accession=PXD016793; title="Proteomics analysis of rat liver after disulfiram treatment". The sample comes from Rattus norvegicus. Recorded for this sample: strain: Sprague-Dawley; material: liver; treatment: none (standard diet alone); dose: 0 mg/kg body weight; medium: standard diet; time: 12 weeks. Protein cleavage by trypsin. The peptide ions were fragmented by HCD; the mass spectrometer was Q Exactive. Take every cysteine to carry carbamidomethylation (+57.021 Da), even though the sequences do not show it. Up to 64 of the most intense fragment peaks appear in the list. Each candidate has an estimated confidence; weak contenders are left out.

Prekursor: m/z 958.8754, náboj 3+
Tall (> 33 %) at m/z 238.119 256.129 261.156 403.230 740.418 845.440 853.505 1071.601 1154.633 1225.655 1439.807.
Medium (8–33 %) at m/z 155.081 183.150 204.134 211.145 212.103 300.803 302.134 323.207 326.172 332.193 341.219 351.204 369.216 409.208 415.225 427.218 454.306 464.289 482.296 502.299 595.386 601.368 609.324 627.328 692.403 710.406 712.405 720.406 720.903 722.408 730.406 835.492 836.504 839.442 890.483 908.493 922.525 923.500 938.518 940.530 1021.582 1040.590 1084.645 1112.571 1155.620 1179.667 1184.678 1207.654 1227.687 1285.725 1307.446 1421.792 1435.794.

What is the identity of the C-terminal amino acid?
K (lysine).

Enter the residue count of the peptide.
29 residues in total.

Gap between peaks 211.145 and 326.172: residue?
For a gap of 115.027, the match is aspartate (D), with residue mass 115.027.

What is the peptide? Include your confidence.
LPDLTTVISVDAPLPGTLLLDEVVAAGGK 0.98

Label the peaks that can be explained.
204.134 y2 +GK, 261.156 y3 +G, 332.193 y4 +A, 403.230 y5 +A, 502.299 y6 +V, 601.368 y7 +V, 730.406 y8 +E, 845.440 y9 +D, 1071.601 y11 +LL, 1184.678 y12 +L, 1285.725 y13 +T, 1439.807 y15 +PG, 720.406 y15²⁺, 211.145 b2 +LP, 326.172 b3 +D, 740.418 b7, 853.505 b8 +I, 940.530 b9 +S, 1154.633 b11 +VD, 1225.655 b12 +A, 1435.794 b14 +PL, 712.405 y8-H2O, 1421.792 y15-H2O, 722.408 b7-H2O, 835.492 b8-H2O, 922.525 b9-H2O, 1021.582 b10-H2O, 1207.654 b12-H2O, 183.150 a2, 155.081 int. PG, 238.119 int. PGT-H2O, 256.129 int. PGT, 302.134 int. SVD, 341.219 int. VVAA, 427.218 int. PDLT, 482.296 int. PGTLL, 720.903 y15²⁺ 13C

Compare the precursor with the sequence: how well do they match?
A theoretical m/z of 958.8740 puts the error at +1.5 ppm.

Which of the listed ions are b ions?
b2, b3, b7, b8, b9, b11, b12 and b14.